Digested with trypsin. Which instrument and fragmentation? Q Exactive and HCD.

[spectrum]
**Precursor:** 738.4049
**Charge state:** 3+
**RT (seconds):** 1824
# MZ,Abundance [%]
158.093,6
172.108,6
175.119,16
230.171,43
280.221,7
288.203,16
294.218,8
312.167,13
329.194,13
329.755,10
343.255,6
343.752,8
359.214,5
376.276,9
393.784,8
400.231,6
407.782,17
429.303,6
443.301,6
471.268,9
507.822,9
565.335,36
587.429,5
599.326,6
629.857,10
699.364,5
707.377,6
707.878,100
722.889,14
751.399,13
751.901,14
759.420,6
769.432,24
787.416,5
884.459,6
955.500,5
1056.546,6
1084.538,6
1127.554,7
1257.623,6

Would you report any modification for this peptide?
Yes; a TMT 6/10/11-plex tag on the N-terminus, a TMT 6/10/11-plex tag on K1 and deamidation on N9.

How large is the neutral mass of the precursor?
Using (m/z − 1.00728) × 3, the mass is 2212.193 Da.

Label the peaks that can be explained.
y1 (175.12); y3 (329.19); y4 (400.23); y5 (471.27); y6 (599.33); y8 (769.43); y9 (884.46); y10 (955.50); y11 (1084.54); b1 (587.43); b1^2 (294.22); b2^2 (343.75); b3^2 (407.78); b4^2 (443.30); b5^2 (507.82); b6^2 (565.34); b7^2 (629.86); b9^2 (722.89); b10^2 (751.40); y1-NH3 (158.09); y3-NH3 (312.17); intact tag (230.17); b10^2 iso1 (751.90)

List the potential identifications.
[+229.1629]-K[+229.1629]VQAEDEAN[+0.9840]GLQAAPGR (prob. 99%)

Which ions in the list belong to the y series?
y1, y3, y4, y5, y6, y8, y9, y10 and y11.